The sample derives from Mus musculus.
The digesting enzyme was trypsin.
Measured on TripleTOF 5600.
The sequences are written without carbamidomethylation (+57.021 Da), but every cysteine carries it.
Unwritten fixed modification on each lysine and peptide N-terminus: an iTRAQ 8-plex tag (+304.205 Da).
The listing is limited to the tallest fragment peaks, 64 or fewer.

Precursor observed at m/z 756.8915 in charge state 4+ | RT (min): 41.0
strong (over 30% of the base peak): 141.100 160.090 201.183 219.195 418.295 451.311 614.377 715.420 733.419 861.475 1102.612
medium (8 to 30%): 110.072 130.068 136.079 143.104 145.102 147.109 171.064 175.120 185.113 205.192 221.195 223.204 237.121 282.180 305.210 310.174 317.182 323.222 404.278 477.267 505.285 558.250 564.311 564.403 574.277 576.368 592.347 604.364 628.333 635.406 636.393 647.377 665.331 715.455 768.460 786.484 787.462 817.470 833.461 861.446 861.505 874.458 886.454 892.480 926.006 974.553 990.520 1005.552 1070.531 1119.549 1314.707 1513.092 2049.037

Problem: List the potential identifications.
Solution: IWEQIQPDLHTNAECVATYK - 0.99

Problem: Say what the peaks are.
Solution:
- 418.295: b1
- 451.311: y1
- 715.420: y3
- 861.475: b4
- 1102.612: b6
- 733.419: b3
- 614.377: y2
- 1314.707: b8
- 604.364: b2
- 974.553: b5
- 305.210: whole tag
- 110.072: imm H
- 768.460: y4-18
- 833.461: b11^2
- 1070.531: b15^2
- 990.520: b14^2
- 926.006: b13^2

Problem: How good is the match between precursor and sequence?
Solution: The deviation from the calculated m/z of 756.8982 is -8.8 ppm.

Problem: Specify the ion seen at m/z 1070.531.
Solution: The peak at m/z 1070.531 belongs to b15^2, i.e. the first 15 residues (IWEQIQPDLHTNAEC), charge 2+.